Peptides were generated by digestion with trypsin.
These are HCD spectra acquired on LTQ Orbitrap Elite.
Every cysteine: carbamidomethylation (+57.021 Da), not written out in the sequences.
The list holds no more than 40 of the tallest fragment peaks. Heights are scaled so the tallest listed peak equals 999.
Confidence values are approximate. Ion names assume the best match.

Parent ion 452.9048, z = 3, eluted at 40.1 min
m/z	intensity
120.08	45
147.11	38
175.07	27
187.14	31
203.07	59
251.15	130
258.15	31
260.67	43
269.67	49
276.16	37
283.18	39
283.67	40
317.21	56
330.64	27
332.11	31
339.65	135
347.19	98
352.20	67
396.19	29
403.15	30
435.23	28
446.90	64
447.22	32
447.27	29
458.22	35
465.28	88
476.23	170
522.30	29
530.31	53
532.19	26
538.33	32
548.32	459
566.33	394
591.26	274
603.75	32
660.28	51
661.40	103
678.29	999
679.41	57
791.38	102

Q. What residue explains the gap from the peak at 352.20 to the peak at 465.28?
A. Here the gap is 113.08, a match for leucine or isoleucine (L/I) with its residue mass of 113.08.

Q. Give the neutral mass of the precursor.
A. Computed: 1355.693 Da. Method: (m/z − 1.00728) × 3.

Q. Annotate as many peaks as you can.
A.
147.11: y1+
175.07: int SD-CO
203.07: int SD
251.15: b2+
258.15: y2-H2O+
276.16: y2+
283.67: b5++
330.64: y6-H2O++
332.11: int SDE
339.65: y6++
347.19: y3+
352.20: b3+
396.19: y7++
403.15: int SDEA
446.90: p-H2O+++
447.27: b4-H2O+
458.22: y4-H2O+
465.28: b4+
476.23: y4+
538.33: a5+
548.32: b5-H2O+
566.33: b5+
591.26: y5+
660.28: y6-H2O+
661.40: b6-H2O+
678.29: y6+
679.41: b6+
791.38: y7+

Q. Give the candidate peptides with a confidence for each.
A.
1. LHTLTISDEAEK, very strong

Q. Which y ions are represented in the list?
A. y1, y2, y3, y4, y5, y6 and y7.